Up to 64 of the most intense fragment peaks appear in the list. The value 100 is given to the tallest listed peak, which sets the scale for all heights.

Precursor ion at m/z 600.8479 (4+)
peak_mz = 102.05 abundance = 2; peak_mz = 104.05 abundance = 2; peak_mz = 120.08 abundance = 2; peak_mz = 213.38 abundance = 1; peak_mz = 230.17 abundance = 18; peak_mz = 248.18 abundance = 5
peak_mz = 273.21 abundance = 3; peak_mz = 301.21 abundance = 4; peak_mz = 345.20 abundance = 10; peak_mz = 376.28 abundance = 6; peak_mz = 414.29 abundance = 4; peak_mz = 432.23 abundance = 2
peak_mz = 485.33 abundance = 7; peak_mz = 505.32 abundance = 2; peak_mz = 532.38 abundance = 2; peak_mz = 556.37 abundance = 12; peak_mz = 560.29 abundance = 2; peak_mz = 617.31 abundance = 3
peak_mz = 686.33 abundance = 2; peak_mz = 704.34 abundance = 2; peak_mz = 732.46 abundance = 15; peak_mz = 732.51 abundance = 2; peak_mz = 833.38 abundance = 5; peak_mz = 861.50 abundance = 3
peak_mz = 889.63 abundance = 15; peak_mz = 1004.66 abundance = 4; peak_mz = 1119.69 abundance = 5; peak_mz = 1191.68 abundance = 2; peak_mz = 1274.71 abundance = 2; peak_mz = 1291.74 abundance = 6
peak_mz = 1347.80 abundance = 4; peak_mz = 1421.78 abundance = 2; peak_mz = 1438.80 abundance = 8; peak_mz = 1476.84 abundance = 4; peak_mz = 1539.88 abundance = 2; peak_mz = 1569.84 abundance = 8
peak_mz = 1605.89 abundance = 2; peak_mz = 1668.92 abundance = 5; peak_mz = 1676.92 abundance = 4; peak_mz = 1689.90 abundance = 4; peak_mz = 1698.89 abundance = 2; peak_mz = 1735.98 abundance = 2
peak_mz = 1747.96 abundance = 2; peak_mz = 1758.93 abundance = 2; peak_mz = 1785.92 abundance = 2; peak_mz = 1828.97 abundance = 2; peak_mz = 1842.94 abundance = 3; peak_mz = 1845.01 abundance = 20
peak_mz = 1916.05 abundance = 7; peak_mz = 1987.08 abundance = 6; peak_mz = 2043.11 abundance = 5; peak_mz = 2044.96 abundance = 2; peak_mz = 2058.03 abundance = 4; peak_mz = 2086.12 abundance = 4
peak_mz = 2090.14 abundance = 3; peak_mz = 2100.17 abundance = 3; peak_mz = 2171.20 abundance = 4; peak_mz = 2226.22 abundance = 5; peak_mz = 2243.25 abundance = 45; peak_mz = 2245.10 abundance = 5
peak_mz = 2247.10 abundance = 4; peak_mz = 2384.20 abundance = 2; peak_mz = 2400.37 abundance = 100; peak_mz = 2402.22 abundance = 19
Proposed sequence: [TMT6plex]-ALAAPAAEEK[TMT6plex]EEAREK[TMT6plex]
Confidence in the match: high, 99%
PTMs: a TMT 6/10/11-plex tag on the N-terminus, a TMT 6/10/11-plex tag on K10 and a TMT 6/10/11-plex tag on K16
Chemical formula: C96[13C]12H181N24[15N]3O33
Theoretical neutral mass: 2399.3629 Da
Error: -0.2 ppm
Share of listed intensity explained: 53%
Backbone bonds with an ion: 13 of 15
Source protein: Large neutral amino acids transporter small subunit 1 (SLC7A5, Q01650)
Protein positions: 10-25
Residues whose order the peaks leave open: K10-E11, A13-R14
Identified fragments: 102.05 (imm E) | 230.17 (tag ion) | 273.21 (a1) | 301.21 (b1) | 376.28 (y1) | 414.29 (b2) | 485.33 (b3) | 505.32 (y2) | 556.37 (b4) | 732.46 (y4) | 861.50 (y5) | 1347.80 (y7) | 1476.84 (y8) | 1539.88 (b11) | 1605.89 (y9) | 1668.92 (b12) | 1676.92 (y10) | 1747.96 (y11) | 1845.01 (y12) | 1916.05 (y13) | 1987.08 (y14) | 2100.17 (y15) | 2400.37 (parent)

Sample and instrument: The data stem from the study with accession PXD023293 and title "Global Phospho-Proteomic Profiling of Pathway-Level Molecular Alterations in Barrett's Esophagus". The origin of the sample is Homo sapiens. Sample conditions: material: esophageal biopsy; multiplexed: Barrett's esophagus, paired adjacent normal and non-Barrett's control biopsies. Proteolysis was carried out with trypsin. The instrument was Q Exactive HF-X. Charge deconvolution was applied to those fragments whose charge was readable.